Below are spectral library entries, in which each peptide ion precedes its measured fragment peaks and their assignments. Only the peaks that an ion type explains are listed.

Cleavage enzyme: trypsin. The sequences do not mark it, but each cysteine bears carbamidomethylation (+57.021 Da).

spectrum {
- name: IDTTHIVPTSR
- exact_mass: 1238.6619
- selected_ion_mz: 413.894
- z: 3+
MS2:
[110.071, 470] <imm H>; [171.076, 120] <TS-H2O internal>; [175.119, 230] <y1>; [189.087, 41] <TS internal>
[201.123, 149] <a2>; [211.119, 40] <TH-CO internal>; [223.155, 141] <HI-CO internal>; [229.118, 118] <b2>
[230.629, 107] <y4²⁺>; [239.113, 94] <TH internal>; [251.149, 117] <HI internal>; [284.639, 53] <b5²⁺>
[322.150, 43] <TTH-H2O internal>; [340.161, 125] <TTH internal>; [350.218, 44] <HIV internal>; [352.197, 40] <THI internal>
[363.198, 47] <y3>; [405.234, 404] <y7²⁺>; [442.240, 65] <y4-H2O>; [443.225, 102] <y4-NH3>
[453.244, 56] <TTHI internal>; [455.187, 263] <DTTH internal>; [455.758, 101] <y8²⁺>; [460.250, 1000] <y4>
[506.281, 73] <y9²⁺>; [540.276, 146] <a5>; [550.261, 87] <b5-H2O>; [554.789, 105] <y10-H2O²⁺>
[559.319, 894] <y5>; [563.795, 304] <y10²⁺>; [568.271, 279] <b5>; [672.402, 736] <y6>
[681.354, 48] <b6>; [809.461, 155] <y7>; [910.508, 57] <y8>
}
Certainty: 0.99